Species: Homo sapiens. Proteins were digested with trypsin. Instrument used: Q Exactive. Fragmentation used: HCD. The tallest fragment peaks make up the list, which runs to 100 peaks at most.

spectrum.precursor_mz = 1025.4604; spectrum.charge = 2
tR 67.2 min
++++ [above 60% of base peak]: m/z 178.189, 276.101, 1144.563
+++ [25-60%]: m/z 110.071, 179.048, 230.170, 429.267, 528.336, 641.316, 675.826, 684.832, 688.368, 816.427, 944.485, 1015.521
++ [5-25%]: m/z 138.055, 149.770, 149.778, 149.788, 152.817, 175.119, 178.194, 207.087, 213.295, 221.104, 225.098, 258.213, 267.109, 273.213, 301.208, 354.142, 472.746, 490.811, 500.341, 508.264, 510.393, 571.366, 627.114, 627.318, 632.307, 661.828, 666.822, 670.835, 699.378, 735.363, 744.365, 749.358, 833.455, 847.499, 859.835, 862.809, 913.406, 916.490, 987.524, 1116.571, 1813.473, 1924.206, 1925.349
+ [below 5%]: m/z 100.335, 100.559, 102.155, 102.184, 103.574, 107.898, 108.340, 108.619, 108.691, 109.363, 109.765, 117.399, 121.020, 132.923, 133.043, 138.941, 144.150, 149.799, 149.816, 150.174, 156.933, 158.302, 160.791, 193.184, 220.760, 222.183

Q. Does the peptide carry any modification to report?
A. Yes, report a TMT 6/10/11-plex tag on the N-terminus, carbamidomethylation on C4 and carbamidomethylation on C16.

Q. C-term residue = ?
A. C (cysteine).

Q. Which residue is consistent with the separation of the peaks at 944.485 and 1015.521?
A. The peaks are 71.036 apart, matching alanine (A) with residue mass 71.037.

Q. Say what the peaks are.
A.
- y1+ +C(cam), 179.048
- y2+ +P, 276.101
- b1+ +(tmt)-A, 301.208
- b2+ +Q, 429.267
- b3+ +V, 528.336
- b4+ +C(cam), 688.368
- b5+ +Q, 816.427
- b6+ +Q, 944.485
- b7+ +A, 1015.521
- b8+ +E, 1144.563
- b9++ +H, 641.316
- b10++ +S, 684.832
- b9-H2O++, 632.307
- b10-H2O++, 675.826
- b11-H2O++, 749.358
- a1+, 273.213
- a3+, 500.341
- a6+, 916.490
- a7+, 987.524
- a8+, 1116.571
- int(HS-H2O), 207.087
- int(HS), 225.098
- int(EH), 267.109
- int(EHS), 354.142
- imm. H, 110.071
- imm. C(cam), 133.043
- tag ion, 230.170

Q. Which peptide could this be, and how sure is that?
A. (tmt)-AQVC(cam)QQAEHSFAGMPC(cam)
Assignment confidence: 99%

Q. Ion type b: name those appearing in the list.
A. b1, b2, b3, b4, b5, b6, b7, b8, b9 and b10.

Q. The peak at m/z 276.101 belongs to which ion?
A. The m/z 276.101 peak is y2+, meaning the last 2 residues (PC), charge 1+.